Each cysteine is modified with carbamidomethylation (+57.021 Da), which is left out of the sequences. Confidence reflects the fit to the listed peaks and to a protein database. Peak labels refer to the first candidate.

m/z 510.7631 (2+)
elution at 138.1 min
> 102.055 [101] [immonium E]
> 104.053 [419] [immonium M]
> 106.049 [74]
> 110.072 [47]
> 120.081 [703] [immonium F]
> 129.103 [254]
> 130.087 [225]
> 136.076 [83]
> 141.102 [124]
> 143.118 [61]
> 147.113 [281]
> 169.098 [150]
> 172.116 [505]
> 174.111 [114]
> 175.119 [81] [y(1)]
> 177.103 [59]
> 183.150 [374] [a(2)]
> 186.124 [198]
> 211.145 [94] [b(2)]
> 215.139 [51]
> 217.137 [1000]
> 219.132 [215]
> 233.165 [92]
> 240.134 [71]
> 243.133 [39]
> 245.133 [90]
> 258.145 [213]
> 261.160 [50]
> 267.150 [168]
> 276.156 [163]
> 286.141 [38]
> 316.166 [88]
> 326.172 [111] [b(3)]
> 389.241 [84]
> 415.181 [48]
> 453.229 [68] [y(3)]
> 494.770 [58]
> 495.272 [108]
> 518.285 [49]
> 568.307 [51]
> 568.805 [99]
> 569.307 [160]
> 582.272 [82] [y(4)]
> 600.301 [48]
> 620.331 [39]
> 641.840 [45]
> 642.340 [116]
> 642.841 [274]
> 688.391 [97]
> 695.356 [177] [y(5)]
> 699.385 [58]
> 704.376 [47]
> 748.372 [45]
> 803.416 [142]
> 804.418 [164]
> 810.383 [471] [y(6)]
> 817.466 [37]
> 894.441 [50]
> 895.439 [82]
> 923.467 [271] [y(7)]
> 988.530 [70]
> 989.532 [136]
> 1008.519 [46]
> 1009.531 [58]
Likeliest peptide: PLDLEFMR
Conf.: 50%
Runners-up: PIDIEFMR (prob. 50%)
The I/L forms fit the peaks equally well.
Measured neutral mass: 1019.512 Da

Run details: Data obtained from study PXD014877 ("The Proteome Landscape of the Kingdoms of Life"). Enzyme: trypsin. Tandem mass spectra were obtained on Q Exactive by means of HCD fragmentation.